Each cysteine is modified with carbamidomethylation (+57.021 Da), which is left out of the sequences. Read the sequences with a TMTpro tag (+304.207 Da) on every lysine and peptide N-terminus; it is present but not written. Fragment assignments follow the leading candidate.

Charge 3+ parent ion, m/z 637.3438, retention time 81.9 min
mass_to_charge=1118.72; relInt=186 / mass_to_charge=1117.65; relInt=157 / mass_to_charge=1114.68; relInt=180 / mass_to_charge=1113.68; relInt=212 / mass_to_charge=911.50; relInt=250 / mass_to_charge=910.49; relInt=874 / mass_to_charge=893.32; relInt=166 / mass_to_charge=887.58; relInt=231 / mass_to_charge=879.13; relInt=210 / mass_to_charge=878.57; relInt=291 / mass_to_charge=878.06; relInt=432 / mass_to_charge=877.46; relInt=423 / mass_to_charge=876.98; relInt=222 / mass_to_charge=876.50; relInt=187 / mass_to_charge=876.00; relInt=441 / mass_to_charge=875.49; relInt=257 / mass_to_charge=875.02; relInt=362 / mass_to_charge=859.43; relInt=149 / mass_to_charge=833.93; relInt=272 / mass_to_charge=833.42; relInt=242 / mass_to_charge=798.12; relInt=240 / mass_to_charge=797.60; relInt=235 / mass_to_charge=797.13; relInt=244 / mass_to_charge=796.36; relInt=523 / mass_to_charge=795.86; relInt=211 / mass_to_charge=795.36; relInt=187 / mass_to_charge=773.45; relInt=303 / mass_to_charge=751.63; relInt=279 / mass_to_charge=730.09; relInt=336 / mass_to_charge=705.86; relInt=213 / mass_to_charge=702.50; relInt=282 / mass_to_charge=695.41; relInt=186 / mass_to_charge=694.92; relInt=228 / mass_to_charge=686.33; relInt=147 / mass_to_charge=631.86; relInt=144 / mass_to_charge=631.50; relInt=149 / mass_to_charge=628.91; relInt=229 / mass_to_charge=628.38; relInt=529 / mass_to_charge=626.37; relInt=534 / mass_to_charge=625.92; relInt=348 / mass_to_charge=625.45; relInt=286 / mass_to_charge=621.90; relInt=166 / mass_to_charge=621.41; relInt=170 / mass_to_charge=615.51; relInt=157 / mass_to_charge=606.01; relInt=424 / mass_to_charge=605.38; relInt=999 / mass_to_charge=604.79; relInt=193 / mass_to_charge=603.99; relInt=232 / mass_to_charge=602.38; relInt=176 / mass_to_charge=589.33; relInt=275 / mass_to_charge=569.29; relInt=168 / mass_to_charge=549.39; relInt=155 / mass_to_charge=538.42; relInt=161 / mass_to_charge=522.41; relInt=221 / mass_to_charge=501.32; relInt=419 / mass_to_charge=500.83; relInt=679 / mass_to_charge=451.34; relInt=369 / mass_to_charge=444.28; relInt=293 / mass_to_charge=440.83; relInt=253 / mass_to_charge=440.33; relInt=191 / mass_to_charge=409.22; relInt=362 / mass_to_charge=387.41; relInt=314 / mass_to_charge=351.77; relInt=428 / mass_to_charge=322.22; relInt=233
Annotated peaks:
- 322.22: y2
- 409.22: y3
- 500.83: b7^2
- 522.41: y4
- 569.29: y9^2
- 589.33: b3
- 606.01: b9-H2O^2
- 631.50: precursor-H2O^3
- 694.92: b10^2
- 702.50: b4
- 751.63: b11^2
- 773.45: b5
- 796.36: y6
- 859.43: b13-H2O^2 or a6
- 887.58: b6
- 910.49: y7
- 911.50: y7+i
Interpretation: ANVIANINNCLSFR
Posterior probability: 99%
Could also be: none found
Modifications: only the fixed ones; Calculated monoisotopic mass: 1909.0165 Da; Precursor error: -3.6 ppm; Share of listed intensity explained: 30%; From protein: Tumor necrosis factor alpha-induced protein 2 (TNFAIP2, Q03169); Species: Homo sapiens; Observed mass: 1909.010 Da; Order taken from the database: A1-V3, N9-C10, F13-R14

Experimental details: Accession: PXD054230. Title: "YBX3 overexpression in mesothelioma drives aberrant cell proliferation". Sample: Homo sapiens. Sample details: material: cultured cells; mixed conditions: mesothelioma patient-derived cell lines 7T, 8T, 13T and healthy primary control cells. The peptides come from proteins digested with trypsin. The fragmentation method was CID, and the measurements were made on Orbitrap Fusion Lumos. The fragment scans are low resolution (about ±0.5 m/z).